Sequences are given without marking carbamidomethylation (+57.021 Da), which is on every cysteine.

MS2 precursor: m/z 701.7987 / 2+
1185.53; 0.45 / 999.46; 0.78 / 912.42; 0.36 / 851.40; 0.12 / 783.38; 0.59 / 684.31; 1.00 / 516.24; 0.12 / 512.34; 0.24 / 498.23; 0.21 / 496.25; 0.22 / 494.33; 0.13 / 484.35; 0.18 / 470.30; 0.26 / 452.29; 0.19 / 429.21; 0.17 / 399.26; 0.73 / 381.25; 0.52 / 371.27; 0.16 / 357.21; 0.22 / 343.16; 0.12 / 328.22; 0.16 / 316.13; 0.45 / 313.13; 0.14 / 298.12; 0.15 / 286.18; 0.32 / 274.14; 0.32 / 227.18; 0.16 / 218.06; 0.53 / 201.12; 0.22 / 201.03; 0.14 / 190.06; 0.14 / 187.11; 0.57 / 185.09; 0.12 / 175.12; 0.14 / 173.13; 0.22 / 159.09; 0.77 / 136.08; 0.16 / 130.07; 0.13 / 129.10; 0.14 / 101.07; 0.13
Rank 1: GCWSEVGMTYGR
Reliability: 99%
Molecular formula: C59H87N17O19S2
Calculated monoisotopic mass: 1401.5806 Da
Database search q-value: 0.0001
Precursor neutral mass: 1401.583 Da
Termini: one end was not made by the enzyme
Order not fixed by the main ion series: G1-C2, G7-M8, T9-G11
Explained peaks: y1 at 175.12 | y4 at 496.25 | y6 at 684.31 | y7 at 783.38 | y8 at 912.42 | y9 at 999.46 | y10 at 1185.53 | b2 at 218.06 | a2 at 190.06 | immonium Y at 136.08 | immonium W at 159.09

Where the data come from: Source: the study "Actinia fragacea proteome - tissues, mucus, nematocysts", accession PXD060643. Organism: Actinia fragacea. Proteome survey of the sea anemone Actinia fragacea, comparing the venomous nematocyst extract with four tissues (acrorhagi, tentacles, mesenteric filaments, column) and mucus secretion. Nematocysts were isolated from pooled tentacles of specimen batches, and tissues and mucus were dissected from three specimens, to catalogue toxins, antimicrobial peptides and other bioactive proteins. Experimental condition: extract: SDT buffer protein extract, trypsin digest. Enzyme: trypsin. Fragmentation by HCD; spectra measured on Q Exactive HF.